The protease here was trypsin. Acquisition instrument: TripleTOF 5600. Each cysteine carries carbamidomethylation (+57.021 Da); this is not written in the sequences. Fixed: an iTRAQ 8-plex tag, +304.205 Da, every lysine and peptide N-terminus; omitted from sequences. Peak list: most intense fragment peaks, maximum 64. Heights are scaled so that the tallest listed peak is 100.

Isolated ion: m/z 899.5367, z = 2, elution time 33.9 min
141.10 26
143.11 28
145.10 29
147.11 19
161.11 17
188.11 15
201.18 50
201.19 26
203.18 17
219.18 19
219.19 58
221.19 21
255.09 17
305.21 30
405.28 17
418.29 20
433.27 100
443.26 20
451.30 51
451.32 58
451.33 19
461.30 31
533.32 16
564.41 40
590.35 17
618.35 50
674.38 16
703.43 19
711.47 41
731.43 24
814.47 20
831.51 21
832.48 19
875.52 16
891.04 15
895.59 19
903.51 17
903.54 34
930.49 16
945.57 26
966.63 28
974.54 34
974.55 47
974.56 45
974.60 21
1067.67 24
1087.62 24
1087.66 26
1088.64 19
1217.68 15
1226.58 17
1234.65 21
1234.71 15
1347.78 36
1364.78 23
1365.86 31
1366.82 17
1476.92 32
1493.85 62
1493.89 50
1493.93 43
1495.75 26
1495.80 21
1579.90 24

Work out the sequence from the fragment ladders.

The uncharged mass of the precursor at m/z 899.5367 (2+) is 1797.059 Da.

Stepping through the y ions from the C-terminus, beginning from water plus a proton (19.018):
y1 451.32: +432.30 = K(+304.21)
y2 564.41: +113.09 = L/I
y3 711.47: +147.06 = F
y5 895.59: +184.12 = a gap, perhaps A + L/I
y6 966.63: +71.04 = A
y7 1067.67: +101.04 = T
From: last y ion; to: whole peptide (MH+); difference: 730.40 = an unresolved gap

Start at 1.007 (a proton) and follow the b series from the N-terminus:
b1 433.27: +432.26 = Q with the terminal +304.21
b? 618.35: +185.08 = a gap, perhaps A + N, or G + Q
b? 731.43: +113.08 = L/I
b? 832.48: +101.05 = T
b? 903.51: +71.03 = A
b? 974.56: +71.05 = A
b? 1087.66: +113.10 = L/I
b? 1234.71: +147.05 = F
b? 1347.78: +113.07 = L/I
The whole peptide (MH+ - H2O) lies 432.28 above the last b ion, matching K(+304.21)

Putting the steps together: Q(185.08 Da)LTAALFLK. This is not a full sequence. Mass does not tell L from I, so L stands for either.

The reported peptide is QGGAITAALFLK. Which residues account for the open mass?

The gap of 185.08 is GGA, calculated 185.080.
Peptide mass: 1797.097 Da (calculated).

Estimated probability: 99%
What each peak is:
- 305.21: tag ion
- 405.28: a1
- 433.27: b1
- 451.32: y1
- 564.41: y2
- 590.35: a4
- 618.35: b4
- 711.47: y3
- 731.43: b5
- 814.47: b6-18
- 832.48: b6
- 875.52: a7
- 891.04: parent-17^2
- 895.59: y5
- 903.51: b7
- 966.63: y6
- 974.56: b8
- 1067.67: y7
- 1087.66: b9
- 1217.68: b10-17
- 1234.71: b10
- 1347.78: b11
- 1365.86: y11